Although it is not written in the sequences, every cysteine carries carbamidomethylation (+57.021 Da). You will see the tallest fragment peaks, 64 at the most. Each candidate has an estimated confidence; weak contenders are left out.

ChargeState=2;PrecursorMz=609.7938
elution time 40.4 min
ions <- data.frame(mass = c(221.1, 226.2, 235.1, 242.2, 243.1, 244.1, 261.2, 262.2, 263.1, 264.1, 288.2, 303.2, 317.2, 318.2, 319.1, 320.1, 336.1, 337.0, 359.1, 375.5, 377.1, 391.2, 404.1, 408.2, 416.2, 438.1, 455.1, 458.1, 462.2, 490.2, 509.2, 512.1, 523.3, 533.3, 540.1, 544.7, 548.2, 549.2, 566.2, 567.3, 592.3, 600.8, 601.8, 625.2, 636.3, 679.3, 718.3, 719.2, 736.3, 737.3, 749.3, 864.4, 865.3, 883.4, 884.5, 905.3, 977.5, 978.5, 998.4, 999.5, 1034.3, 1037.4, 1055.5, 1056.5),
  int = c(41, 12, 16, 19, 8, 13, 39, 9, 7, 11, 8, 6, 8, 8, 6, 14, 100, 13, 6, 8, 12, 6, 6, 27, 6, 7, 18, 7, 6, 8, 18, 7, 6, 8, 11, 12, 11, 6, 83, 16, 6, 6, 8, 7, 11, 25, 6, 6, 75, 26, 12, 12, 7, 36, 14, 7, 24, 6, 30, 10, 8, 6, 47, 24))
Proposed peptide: YGDFGIGTFNK
Assignment confidence: 99%
Modifications: none
Formula: C57H79N13O17
Theoretical neutral mass: 1217.5717 Da
Explained intensity: 67%
Bond coverage: 9 of 10
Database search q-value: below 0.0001
Source protein: Alpha-acetolactate decarboxylase (alsD, Q04777)
Residues: 48-58
Fragment assignments: 261.2 -> y2 | 408.2 -> y3 | 509.2 -> y4 | 566.2 -> y5 | 679.3 -> y6 | 736.3 -> y7 | 883.4 -> y8 | 998.4 -> y9 | 1055.5 -> y10 | 221.1 -> b2 | 336.1 -> b3 | 540.1 -> b5 | 244.1 -> y2-NH3 | 391.2 -> y3-NH3 | 548.2 -> y5-H2O | 718.3 -> y7-H2O | 719.2 -> y7-NH3 | 1037.4 -> y10-H2O | 455.1 -> a4 | 512.1 -> a5 | 600.8 -> p-H2O^2+ | 567.3 -> y5 isotope | 737.3 -> y7 isotope | 884.5 -> y8 isotope | 999.5 -> y9 isotope | 1056.5 -> y10 isotope

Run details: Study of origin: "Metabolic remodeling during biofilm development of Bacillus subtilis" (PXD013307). The sample comes from Bacillus subtilis subsp. subtilis NCIB 3610 = ATCC 6051 = DSM 10. The sample: strain: NCIB 3610; material: pellicle biofilm cells; time: 28 h. Cleavage enzyme: trypsin. Fragment ions were generated by HCD. Fragment m/z values are accurate only to about 0.5.